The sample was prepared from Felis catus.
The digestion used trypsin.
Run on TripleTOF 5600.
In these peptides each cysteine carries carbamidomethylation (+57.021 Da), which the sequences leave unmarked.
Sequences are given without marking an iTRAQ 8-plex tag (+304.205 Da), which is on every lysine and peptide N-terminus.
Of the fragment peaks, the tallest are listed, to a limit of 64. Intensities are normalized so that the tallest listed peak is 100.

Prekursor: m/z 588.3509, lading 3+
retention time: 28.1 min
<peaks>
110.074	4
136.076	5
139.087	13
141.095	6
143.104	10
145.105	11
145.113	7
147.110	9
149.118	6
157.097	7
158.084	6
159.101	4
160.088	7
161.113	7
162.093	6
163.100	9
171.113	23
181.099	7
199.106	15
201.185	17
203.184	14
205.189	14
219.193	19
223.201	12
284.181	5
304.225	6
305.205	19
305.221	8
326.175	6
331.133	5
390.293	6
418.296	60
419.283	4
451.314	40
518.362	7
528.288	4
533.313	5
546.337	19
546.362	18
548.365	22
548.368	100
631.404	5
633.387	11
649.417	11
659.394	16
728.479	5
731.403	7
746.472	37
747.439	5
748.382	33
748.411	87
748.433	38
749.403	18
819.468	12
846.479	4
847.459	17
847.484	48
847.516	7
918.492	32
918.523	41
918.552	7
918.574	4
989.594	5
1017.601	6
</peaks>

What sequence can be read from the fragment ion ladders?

For the precursor at m/z 588.3509 in charge state 3+, the neutral mass is 1762.031 Da.

y ions, from the C-terminus, starting at water plus a proton (19.018):
y1 451.314: +432.296 = K(+304.21)
y2 548.368: +97.054 = P
y3 649.417: +101.049 = T
y4 746.472: +97.055 = P
How far from the last y ion to MH+? 1016.57 = a stretch that the mass alone does not identify

For the b series, read from the N-terminus and start from a proton (1.007):
b1 418.296: +417.289 = L/I with the terminal +304.21
b2 546.362: +128.066 = Q
b3 633.387: +87.025 = S
b4 748.411: +115.024 = D
b5 847.484: +99.073 = V
b6 918.523: +71.039 = A
b7 1017.601: +99.078 = V

Match: LQSDVAVPTPK, calculated mass 1762.045 Da. Telling L from I takes more than these masses.

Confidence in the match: 0.99
Peak assignments: 451.31 y1, 548.37 y2, 649.42 y3, 746.47 y4, 418.30 b1, 546.36 b2, 633.39 b3, 748.41 b4, 847.48 b5, 918.52 b6, 1017.60 b7, 631.40 y3-18, 518.36 a2, 989.59 a7, 171.11 int(VA), 181.10 int(PT-18), 199.11 int(PT)